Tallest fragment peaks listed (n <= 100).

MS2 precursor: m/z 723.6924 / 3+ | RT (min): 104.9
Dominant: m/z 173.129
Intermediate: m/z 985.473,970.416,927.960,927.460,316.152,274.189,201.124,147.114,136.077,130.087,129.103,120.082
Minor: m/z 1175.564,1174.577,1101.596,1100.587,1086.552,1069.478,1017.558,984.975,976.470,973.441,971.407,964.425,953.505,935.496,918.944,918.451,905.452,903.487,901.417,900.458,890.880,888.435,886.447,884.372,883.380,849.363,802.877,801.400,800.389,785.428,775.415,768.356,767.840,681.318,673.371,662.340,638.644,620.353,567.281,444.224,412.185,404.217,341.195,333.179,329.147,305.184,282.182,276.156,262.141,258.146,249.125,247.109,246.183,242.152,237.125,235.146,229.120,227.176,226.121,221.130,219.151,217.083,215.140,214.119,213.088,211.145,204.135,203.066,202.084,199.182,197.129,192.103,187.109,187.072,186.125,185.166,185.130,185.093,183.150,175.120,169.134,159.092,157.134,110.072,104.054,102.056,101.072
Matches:
1. SLDPSRPVTFVSN(deam)SNYAADK, probability 0.99
Backbone bonds with an ion: 13 of 19
Protein match: Beta-glucuronidase (GUSB, P08236)
Neutral mass: 2168.055 Da
Stretches of unproven order: S1-L2, P4-T9
Peak assignments:
147.114 → y1 +K
262.141 → y2 +D
333.179 → y3 +A
404.217 → y4 +A
567.281 → y5 +Y
681.318 → y6 +N
768.356 → y7 +S
883.380 → y8 +N(deam)
970.416 → y9 +S
1069.478 → y10 +V
927.460 → y17²⁺
984.975 → y18²⁺ +D
201.124 → b2 +SL
316.152 → b3 +D
953.505 → b9
1100.587 → b10 +F
918.944 → b17²⁺
129.103 → y1-H2O
130.087 → y1-NH3
918.451 → y17-H2O²⁺
976.470 → y18-NH3²⁺
935.496 → b9-H2O
173.129 → a2
169.134 → int PV-CO
185.093 → int PS
187.072 → int AD
187.109 → int VS
197.129 → int PV
202.084 → int SN
203.066 → int SN(deam)
213.088 → int DP
221.130 → int TF-CO
229.120 → int LD
249.125 → int TF
341.195 → int PSR
120.082 → imm(F)
136.077 → imm(Y)
927.960 → y17²⁺ M+1
985.473 → y18²⁺ M+1
1101.596 → b10 M+1

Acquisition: The sample analysed here came from Homo sapiens. Conditions of this sample: method: Q Exactive, LC-MS/MS. Protein digestion was performed with trypsin. Fragmented by HCD.